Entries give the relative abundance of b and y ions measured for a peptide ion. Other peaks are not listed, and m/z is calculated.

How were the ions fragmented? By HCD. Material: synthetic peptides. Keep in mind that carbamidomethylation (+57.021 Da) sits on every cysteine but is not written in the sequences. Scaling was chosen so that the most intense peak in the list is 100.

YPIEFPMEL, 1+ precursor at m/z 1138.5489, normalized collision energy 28
m/z=261.123; intensity=13; annotation=b2,
m/z=374.207; intensity=9; annotation=b3,
m/z=392.185; intensity=5; annotation=y3,
m/z=489.238; intensity=100; annotation=y4,
m/z=503.250; intensity=61; annotation=b4,
m/z=636.306; intensity=53; annotation=y5,
m/z=650.318; intensity=100; annotation=b5,
m/z=747.371; intensity=8; annotation=b6,
m/z=765.349; intensity=6; annotation=y6,
m/z=878.412; intensity=14; annotation=b7,
m/z=975.486; intensity=11; annotation=y8,
m/z=1007.454; intensity=21; annotation=b8

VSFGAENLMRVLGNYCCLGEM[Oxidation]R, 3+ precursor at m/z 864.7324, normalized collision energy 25
m/z=175.119; intensity=29; annotation=y1,
m/z=187.108; intensity=53; annotation=b2,
m/z=322.154; intensity=18; annotation=y2,
m/z=391.198; intensity=15; annotation=b4,
m/z=451.197; intensity=9; annotation=y3,
m/z=462.235; intensity=23; annotation=b5,
m/z=471.186; intensity=9; annotation=y7++,
m/z=508.218; intensity=65; annotation=y4,
m/z=552.717; intensity=24; annotation=y8++,
m/z=553.277; intensity=70; annotation=b10++,
m/z=602.811; intensity=39; annotation=b11++,
m/z=609.739; intensity=10; annotation=y9++,
m/z=621.302; intensity=31; annotation=y5,
m/z=659.353; intensity=21; annotation=b12++,
m/z=694.791; intensity=21; annotation=y11++,
m/z=744.885; intensity=13; annotation=b14++,
m/z=781.333; intensity=46; annotation=y6,
m/z=818.404; intensity=22; annotation=b8,
m/z=822.376; intensity=30; annotation=y13++,
m/z=887.896; intensity=52; annotation=y14++,
m/z=941.364; intensity=61; annotation=y7,
m/z=944.438; intensity=26; annotation=y15++,
m/z=1001.460; intensity=79; annotation=y16++,
m/z=1065.981; intensity=100; annotation=y17++,
m/z=1101.500; intensity=37; annotation=y18++,
m/z=1130.010; intensity=87; annotation=y19++,
m/z=1203.545; intensity=73; annotation=y20++,
m/z=1247.061; intensity=37; annotation=y21++,
m/z=1275.491; intensity=61; annotation=y10,
m/z=1317.698; intensity=22; annotation=b12

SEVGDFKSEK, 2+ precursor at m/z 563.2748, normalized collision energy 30
m/z=147.113; intensity=8; annotation=y1,
m/z=217.082; intensity=100; annotation=b2,
m/z=316.150; intensity=9; annotation=b3,
m/z=319.679; intensity=1; annotation=y5++,
m/z=363.187; intensity=11; annotation=y3,
m/z=373.172; intensity=2; annotation=b4,
m/z=377.193; intensity=1; annotation=y6++,
m/z=405.703; intensity=6; annotation=y7++,
m/z=455.237; intensity=56; annotation=y8++,
m/z=488.199; intensity=2; annotation=b5,
m/z=491.282; intensity=5; annotation=y4,
m/z=519.759; intensity=5; annotation=y9++,
m/z=635.267; intensity=1; annotation=b6,
m/z=638.351; intensity=18; annotation=y5,
m/z=753.378; intensity=11; annotation=y6,
m/z=763.362; intensity=4; annotation=b7,
m/z=810.399; intensity=82; annotation=y7,
m/z=850.394; intensity=1; annotation=b8,
m/z=909.468; intensity=64; annotation=y8,
m/z=979.437; intensity=3; annotation=b9,
m/z=1038.510; intensity=1; annotation=y9

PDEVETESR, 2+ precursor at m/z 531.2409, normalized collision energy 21
m/z=213.087; intensity=51; annotation=b2,
m/z=262.151; intensity=42; annotation=y2,
m/z=342.130; intensity=65; annotation=b3,
m/z=441.198; intensity=58; annotation=b4,
m/z=492.241; intensity=38; annotation=y4,
m/z=570.241; intensity=24; annotation=b5,
m/z=621.284; intensity=100; annotation=y5,
m/z=720.352; intensity=70; annotation=y6,
m/z=849.395; intensity=62; annotation=y7,
m/z=964.422; intensity=53; annotation=y8

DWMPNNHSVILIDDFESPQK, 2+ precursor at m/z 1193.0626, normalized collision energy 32
m/z=147.113; intensity=6; annotation=y1,
m/z=275.171; intensity=8; annotation=y2,
m/z=302.114; intensity=53; annotation=b2,
m/z=372.224; intensity=100; annotation=y3,
m/z=433.154; intensity=5; annotation=b3,
m/z=459.256; intensity=57; annotation=y4,
m/z=530.207; intensity=1; annotation=b4,
m/z=588.299; intensity=10; annotation=y5,
m/z=654.314; intensity=2; annotation=b11++,
m/z=735.367; intensity=23; annotation=y6,
m/z=758.293; intensity=2; annotation=b6,
m/z=814.420; intensity=4; annotation=y14++,
m/z=825.883; intensity=1; annotation=b14++,
m/z=850.394; intensity=21; annotation=y7,
m/z=871.441; intensity=4; annotation=y15++,
m/z=895.352; intensity=13; annotation=b7,
m/z=928.463; intensity=3; annotation=y16++,
m/z=965.421; intensity=32; annotation=y8,
m/z=976.989; intensity=75; annotation=y17++,
m/z=982.384; intensity=12; annotation=b8,
m/z=1042.510; intensity=16; annotation=y18++,
m/z=1078.505; intensity=22; annotation=y9,
m/z=1081.452; intensity=13; annotation=b9,
m/z=1135.549; intensity=7; annotation=y19++,
m/z=1191.589; intensity=34; annotation=y10,
m/z=1194.536; intensity=18; annotation=b10,
m/z=1304.673; intensity=29; annotation=y11,
m/z=1307.620; intensity=12; annotation=b11,
m/z=1403.742; intensity=14; annotation=y12,
m/z=1420.704; intensity=8; annotation=b12,
m/z=1490.774; intensity=27; annotation=y13,
m/z=1535.731; intensity=4; annotation=b13,
m/z=1627.833; intensity=9; annotation=y14,
m/z=1650.758; intensity=4; annotation=b14,
m/z=1741.875; intensity=2; annotation=y15,
m/z=1797.827; intensity=1; annotation=b15,
m/z=1855.918; intensity=2; annotation=y16,
m/z=1926.869; intensity=4; annotation=b16,
m/z=1952.971; intensity=6; annotation=y17

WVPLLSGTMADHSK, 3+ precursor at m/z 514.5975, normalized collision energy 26
m/z=147.113; intensity=3; annotation=y1,
m/z=234.145; intensity=3; annotation=y2,
m/z=286.155; intensity=18; annotation=b2,
m/z=344.658; intensity=1; annotation=y6++,
m/z=371.204; intensity=5; annotation=y3,
m/z=467.208; intensity=3; annotation=y9++,
m/z=486.231; intensity=3; annotation=y4,
m/z=523.750; intensity=8; annotation=y10++,
m/z=557.268; intensity=8; annotation=y5,
m/z=580.292; intensity=6; annotation=y11++,
m/z=628.819; intensity=100; annotation=y12++,
m/z=678.353; intensity=4; annotation=y13++,
m/z=688.308; intensity=5; annotation=y6,
m/z=789.356; intensity=3; annotation=y7,
m/z=846.377; intensity=9; annotation=y8,
m/z=933.409; intensity=20; annotation=y9,
m/z=1046.494; intensity=19; annotation=y10,
m/z=1159.578; intensity=3; annotation=y11

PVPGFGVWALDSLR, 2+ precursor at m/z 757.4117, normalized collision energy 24
m/z=175.119; intensity=1; annotation=y1,
m/z=197.128; intensity=6; annotation=b2,
m/z=288.203; intensity=1; annotation=y2,
m/z=294.181; intensity=1; annotation=b3,
m/z=351.203; intensity=1; annotation=b4,
m/z=375.235; intensity=1; annotation=y3,
m/z=490.262; intensity=1; annotation=y4,
m/z=498.271; intensity=1; annotation=b5,
m/z=555.293; intensity=1; annotation=b6,
m/z=582.314; intensity=1; annotation=y10++,
m/z=603.346; intensity=1; annotation=y5,
m/z=654.361; intensity=1; annotation=b7,
m/z=659.351; intensity=100; annotation=y12++,
m/z=674.383; intensity=1; annotation=y6,
m/z=708.885; intensity=2; annotation=y13++,
m/z=840.440; intensity=1; annotation=b8,
m/z=860.462; intensity=3; annotation=y7,
m/z=911.477; intensity=1; annotation=b9,
m/z=959.531; intensity=1; annotation=y8,
m/z=1016.552; intensity=2; annotation=y9,
m/z=1024.562; intensity=1; annotation=b10,
m/z=1139.588; intensity=1; annotation=b11,
m/z=1163.621; intensity=1; annotation=y10,
m/z=1220.642; intensity=1; annotation=y11,
m/z=1317.695; intensity=8; annotation=y12,
m/z=1416.763; intensity=1; annotation=y13

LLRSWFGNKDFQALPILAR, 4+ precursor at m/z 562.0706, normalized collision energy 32
m/z=175.119; intensity=6; annotation=y1,
m/z=227.175; intensity=2; annotation=b2,
m/z=246.156; intensity=2; annotation=y2,
m/z=285.192; intensity=21; annotation=y5++,
m/z=328.698; intensity=1; annotation=b5++,
m/z=359.240; intensity=9; annotation=y3,
m/z=383.277; intensity=3; annotation=b3,
m/z=402.232; intensity=1; annotation=b6++,
m/z=472.324; intensity=7; annotation=y4,
m/z=569.377; intensity=100; annotation=y5,
m/z=609.325; intensity=4; annotation=b10++,
m/z=656.388; intensity=7; annotation=b5,
m/z=682.461; intensity=2; annotation=y6,
m/z=682.859; intensity=6; annotation=b11++,
m/z=746.888; intensity=11; annotation=b12++,
m/z=782.407; intensity=17; annotation=b13++,
m/z=803.456; intensity=10; annotation=b6,
m/z=860.478; intensity=3; annotation=b7,
m/z=974.521; intensity=6; annotation=b8